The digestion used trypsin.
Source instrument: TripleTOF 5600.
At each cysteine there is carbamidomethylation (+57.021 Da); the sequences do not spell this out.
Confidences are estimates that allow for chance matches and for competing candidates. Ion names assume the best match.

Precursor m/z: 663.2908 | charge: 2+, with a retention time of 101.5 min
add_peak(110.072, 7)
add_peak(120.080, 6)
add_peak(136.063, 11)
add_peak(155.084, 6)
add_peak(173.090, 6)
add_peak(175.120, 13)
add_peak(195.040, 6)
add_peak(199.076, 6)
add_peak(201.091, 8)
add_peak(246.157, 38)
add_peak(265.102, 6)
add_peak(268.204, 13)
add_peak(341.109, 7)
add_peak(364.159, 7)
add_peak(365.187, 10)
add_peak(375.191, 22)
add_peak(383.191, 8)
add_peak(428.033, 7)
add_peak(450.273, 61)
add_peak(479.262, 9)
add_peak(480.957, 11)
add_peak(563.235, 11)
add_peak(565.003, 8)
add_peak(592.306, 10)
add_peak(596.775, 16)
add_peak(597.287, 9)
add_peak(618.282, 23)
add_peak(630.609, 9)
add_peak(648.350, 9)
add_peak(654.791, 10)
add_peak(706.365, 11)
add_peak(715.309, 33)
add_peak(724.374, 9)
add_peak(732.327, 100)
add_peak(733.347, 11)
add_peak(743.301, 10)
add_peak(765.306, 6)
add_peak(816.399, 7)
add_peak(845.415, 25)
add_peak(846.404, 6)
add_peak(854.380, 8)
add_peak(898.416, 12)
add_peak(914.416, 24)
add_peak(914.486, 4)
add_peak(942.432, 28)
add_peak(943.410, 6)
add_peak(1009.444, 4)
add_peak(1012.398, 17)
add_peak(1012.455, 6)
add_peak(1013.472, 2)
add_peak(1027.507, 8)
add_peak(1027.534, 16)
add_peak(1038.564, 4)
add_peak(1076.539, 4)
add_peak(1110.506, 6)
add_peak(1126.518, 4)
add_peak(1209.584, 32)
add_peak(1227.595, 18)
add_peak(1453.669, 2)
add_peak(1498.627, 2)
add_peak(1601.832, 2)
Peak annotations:
y1: 175.120
y2: 246.157
y3: 375.191
y5: 618.282
y6: 732.327
y7: 845.415
y8: 1012.398
b2: 201.091
y6-NH3: 715.309
y8-H3PO4: 914.416
y9-H3PO4: 1027.507
b4-H3PO4: 383.191
b7-H3PO4: 724.374
a2: 173.090
Match: EALS[Phospho]INNEEAR
Conf.: confident
Mods: phosphorylation on S4
Molecular formula: C50H85N16O24P
Calculated monoisotopic mass: 1324.5660 Da
Error: +0.8 ppm
Intensity explained: 42%
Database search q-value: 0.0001
Precursor neutral mass: 1324.567 Da